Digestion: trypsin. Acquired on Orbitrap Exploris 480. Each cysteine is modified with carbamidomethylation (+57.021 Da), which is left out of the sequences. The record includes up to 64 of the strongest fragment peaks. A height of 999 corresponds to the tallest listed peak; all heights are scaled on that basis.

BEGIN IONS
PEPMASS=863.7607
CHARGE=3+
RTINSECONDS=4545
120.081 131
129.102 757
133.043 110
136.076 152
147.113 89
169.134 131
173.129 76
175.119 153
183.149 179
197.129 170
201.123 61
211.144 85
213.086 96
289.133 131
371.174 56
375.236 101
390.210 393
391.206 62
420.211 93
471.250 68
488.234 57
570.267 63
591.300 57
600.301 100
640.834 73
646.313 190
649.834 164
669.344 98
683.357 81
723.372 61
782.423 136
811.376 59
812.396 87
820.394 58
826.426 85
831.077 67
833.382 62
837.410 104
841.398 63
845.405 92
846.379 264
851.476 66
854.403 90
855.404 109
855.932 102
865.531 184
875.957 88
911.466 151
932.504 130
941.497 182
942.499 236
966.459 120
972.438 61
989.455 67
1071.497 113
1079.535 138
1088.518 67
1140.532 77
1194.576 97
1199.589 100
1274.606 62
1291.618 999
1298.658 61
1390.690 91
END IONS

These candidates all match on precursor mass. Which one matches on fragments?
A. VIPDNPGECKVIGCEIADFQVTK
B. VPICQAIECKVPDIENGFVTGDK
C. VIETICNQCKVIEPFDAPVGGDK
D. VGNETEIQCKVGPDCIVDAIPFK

Candidate B, VPICQAIECKVPDIENGFVTGDK. Matching b and y ions: 2 for A, 20 for B, 1 for C and 1 for D.

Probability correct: 98%
Assigned peaks: immonium F (120.081), y1-H2O (129.102), immonium C(cam) (133.043), y1 (147.113), a2 (169.134), int(VT-CO) (173.129), int(PI-CO) (183.149), b2 (197.129), int(VT) (201.123), int(PI) (211.144), int(PD) (213.086), int(CK) (289.133), int(PIC) (371.174), y4 (420.211), b10-H2O^2+ (591.300), b10^2+ (600.301), b11-H2O^2+ (640.834), y12^2+ (646.313), b11^2+ (649.834), b6 (669.344), int(PICQAI) (683.357), y7 (723.372), b7 (782.423), y8-NH3 (820.394), y8 (837.410), b8 (911.466), y9 (966.459), b9 (1071.497), y10 (1079.535), y20^2+ (1140.532), y11 (1194.576), b10 (1199.589), y12-NH3 (1274.606), y12 (1291.618), b11 (1298.658), y13 (1390.690)